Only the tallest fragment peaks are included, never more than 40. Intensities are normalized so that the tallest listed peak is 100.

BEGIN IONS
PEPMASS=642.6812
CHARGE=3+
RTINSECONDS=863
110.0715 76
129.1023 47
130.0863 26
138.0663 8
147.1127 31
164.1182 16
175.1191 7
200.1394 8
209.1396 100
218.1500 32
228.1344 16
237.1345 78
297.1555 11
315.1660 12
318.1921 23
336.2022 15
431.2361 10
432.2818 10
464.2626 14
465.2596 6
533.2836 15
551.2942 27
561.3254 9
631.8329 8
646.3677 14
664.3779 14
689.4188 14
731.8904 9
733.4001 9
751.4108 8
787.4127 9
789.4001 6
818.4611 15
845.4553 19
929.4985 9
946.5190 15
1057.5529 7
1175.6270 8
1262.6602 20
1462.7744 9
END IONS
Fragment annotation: y1 (147.11) | y2 (218.15) | y4 (432.28) | y5 (561.33) | y6 (689.42) | y7 (818.46) | y8 (946.52) | y10 (1175.63) | y11 (1262.66) | y11++ (631.83) | y13 (1462.77) | y13++ (731.89) | y15++ (845.46) | b2 (237.13) | b3 (336.20) | b4 (464.26) | b5 (551.29) | b6 (664.38) | b7 (751.41) | y1-H2O (129.10) | y1-NH3 (130.09) | y2-H2O (200.14) | y8-NH3 (929.50) | y9-NH3 (1057.55) | y14-NH3++ (787.41) | b3-H2O (318.19) | b5-H2O (533.28) | b6-H2O (646.37) | b7-H2O (733.40) | b14-H2O++ (789.40) | a2 (209.14) | internal VQ (228.13) | internal VQS-H2O (297.16) | internal VQS (315.17) | imm. H (110.07)
Interpretation: HVVQSISTQQEKETIAK (very strong)
Mods: none | Molecular formula: C82H140N24O29 | Calculated monoisotopic mass: 1925.0218 Da | Explained intensity: 94% | Bond coverage: 13 of 16 | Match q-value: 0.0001 | Precursor neutral mass: 1925.022 Da | Order not fixed by the main ion series: H1-V2, T8-Q9, T14-I15

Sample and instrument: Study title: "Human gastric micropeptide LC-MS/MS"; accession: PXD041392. In terms of species, the sample is from Homo sapiens. The study seeks to identify noncanonical micropeptides translated from small open reading frames, including those from noncoding RNAs, using a large predicted-ORF reference library and ultrafiltration-enriched tandem mass spectrometry. Samples include normal gastric tissue, gastric cancer tissue and gastric cancer cell lines; detected peptides were further studied by CRISPR screening for roles in cell proliferation. Recorded for this sample: extract: 3-10 kDa ultrafiltration fraction. Protein cleavage by trypsin. Mass spectrometer Orbitrap Fusion Lumos, fragmentation HCD.